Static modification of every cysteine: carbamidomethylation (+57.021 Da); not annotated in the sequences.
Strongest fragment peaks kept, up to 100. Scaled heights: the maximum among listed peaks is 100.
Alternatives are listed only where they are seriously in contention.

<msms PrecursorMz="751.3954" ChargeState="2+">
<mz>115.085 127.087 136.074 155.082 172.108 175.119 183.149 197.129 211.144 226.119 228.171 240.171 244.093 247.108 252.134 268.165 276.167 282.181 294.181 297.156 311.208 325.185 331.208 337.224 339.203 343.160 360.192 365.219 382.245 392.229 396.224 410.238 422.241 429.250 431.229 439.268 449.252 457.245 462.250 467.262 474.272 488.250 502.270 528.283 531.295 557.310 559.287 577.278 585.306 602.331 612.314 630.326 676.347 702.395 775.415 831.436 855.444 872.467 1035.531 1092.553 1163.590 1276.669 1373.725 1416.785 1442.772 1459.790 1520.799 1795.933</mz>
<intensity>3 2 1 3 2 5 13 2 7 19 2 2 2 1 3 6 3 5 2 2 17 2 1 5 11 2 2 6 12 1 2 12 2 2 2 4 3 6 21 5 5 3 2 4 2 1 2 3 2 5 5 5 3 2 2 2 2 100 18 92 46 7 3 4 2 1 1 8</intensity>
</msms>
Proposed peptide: AGPLAGYPVVDMGVR [0.99]
Calculated monoisotopic mass: 1500.7759 Da; Mass error: +0.2 ppm; Cleavages seen: 12 of 14; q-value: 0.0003
Annotated peaks: 127.087 (int GP-CO), 136.074 (imm Y), 155.082 (int GP), 175.119 (y1), 183.149 (int PL-CO), 197.129 (int PV), 211.144 (int PL), 226.119 (b3), 268.165 (int GPL), 282.181 (int PLA), 311.208 (a4), 331.208 (y3), 339.203 (b4), 360.192 (int YPV), 382.245 (a5), 392.229 (b5-H2O), 410.238 (b5), 439.268 (a6), 449.252 (b6-H2O), 462.250 (y4), 467.262 (b6), 502.270 (int PLAGY), 577.278 (y5), 602.331 (a7), 612.314 (b7-H2O), 630.326 (b7), 676.347 (y6), 775.415 (y7), 855.444 (y8-NH3), 872.467 (y8), 1035.531 (y9), 1092.553 (y10), 1163.590 (y11), 1276.669 (y12), 1373.725 (y13)

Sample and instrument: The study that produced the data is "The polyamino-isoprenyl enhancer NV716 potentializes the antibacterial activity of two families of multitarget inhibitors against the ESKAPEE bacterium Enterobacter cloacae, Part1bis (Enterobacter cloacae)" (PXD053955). Biological source: Enterobacter cloacae. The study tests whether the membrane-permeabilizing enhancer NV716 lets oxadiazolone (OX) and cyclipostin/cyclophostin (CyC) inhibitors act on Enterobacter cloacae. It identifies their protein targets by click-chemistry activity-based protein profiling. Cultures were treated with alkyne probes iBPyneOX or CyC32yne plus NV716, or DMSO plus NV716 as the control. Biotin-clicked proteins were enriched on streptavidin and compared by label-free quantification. Sample conditions: strain: ATCC 23355; material: cell lysate; extract: streptavidin enrichment of click-labelled proteins. The protease here was trypsin. Spectrometer: Q Exactive Plus. Charge deconvolution was applied to those fragments whose charge was readable.